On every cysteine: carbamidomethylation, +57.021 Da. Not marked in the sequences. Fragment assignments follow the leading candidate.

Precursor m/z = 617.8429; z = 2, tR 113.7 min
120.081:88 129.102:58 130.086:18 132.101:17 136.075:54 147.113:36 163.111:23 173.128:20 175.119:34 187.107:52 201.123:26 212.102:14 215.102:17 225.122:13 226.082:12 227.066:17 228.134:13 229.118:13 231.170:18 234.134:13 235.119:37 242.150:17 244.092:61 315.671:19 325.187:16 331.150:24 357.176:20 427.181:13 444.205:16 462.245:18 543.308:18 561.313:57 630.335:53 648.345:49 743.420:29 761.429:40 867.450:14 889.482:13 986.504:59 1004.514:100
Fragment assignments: 132.101: y1; 173.128: int SL-CO; 187.107: int VS; 201.123: int SL; 212.102: int PN; 215.102: int DV; 228.134: int NI; 231.170: y2; 235.119: b2; 242.150: int LQ; 244.092: int QD; 315.671: b6-H2O 2+; 325.187: int PNI; 331.150: b3-H2O; 357.176: int LQD; 444.205: int SLQD; 462.245: b4; 543.308: b5-H2O; 561.313: b5; 630.335: b6-H2O; 648.345: b6; 743.420: b7-H2O; 761.429: b7; 889.482: b8; 986.504: b9-H2O; 1004.514: b9
Leading candidate: HPNIVSLQDVL (prob. 99%)
Formula: C55H91N15O17; Theoretical neutral mass: 1233.6717 Da; Mass error: -0.4 ppm; Explained intensity: 67%; Bonds covered: 8 of 10; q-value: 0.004; Taxon: Homo sapiens; Measured neutral mass: 1233.671 Da

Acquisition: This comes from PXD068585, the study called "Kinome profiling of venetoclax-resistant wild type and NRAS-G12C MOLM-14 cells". The sample derives from Homo sapiens. Sample details: strain: MOLM-14; material: cells; genotype: NRAS G12C; extract: multiplexed kinase inhibitor bead enrichment. Cleavage enzyme: trypsin. Instrument used: Q Exactive HF. Fragmentation used: HCD.